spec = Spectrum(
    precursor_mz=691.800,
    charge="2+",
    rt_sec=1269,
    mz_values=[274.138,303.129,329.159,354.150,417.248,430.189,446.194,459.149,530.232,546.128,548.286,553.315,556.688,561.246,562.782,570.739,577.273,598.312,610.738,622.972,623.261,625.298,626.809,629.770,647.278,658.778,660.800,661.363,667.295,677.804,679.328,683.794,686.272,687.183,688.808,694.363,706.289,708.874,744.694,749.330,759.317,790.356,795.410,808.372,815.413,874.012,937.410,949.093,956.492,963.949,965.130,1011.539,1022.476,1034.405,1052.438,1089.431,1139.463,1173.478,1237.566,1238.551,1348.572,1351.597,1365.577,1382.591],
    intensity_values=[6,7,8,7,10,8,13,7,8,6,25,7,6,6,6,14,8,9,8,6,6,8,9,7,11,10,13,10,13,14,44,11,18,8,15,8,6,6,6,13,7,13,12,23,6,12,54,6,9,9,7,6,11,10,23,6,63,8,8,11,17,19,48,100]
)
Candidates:
#1 GSVSDEEMMELR - 0.99
Mods: none
Chemical formula: C54H91N15O23S2
Calculated monoisotopic mass: 1381.5854 Da
Intensity explained: 45%
Backbone bonds with an ion: 8 of 11
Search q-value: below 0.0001
Source protein: Plastin-2 (LCP1, P13796)
Position in protein: 4-15
Taxon: Homo sapiens
Residues whose order the peaks leave open: G1-S2, E10-R12
Fragment assignments: 417.248 -> y3, 548.286 -> y4, 679.328 -> y5, 808.372 -> y6, 937.410 -> y7, 1052.438 -> y8, 1139.463 -> y9, 1238.551 -> y10, 446.194 -> b5, 790.356 -> y6-H2O, 686.272 -> b7-H2O, 1382.591 -> p, 274.138 -> SVS internal

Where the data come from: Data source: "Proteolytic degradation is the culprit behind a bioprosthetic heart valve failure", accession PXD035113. This sample is of Homo sapiens origin. Protease: trypsin. Spectra from maXis.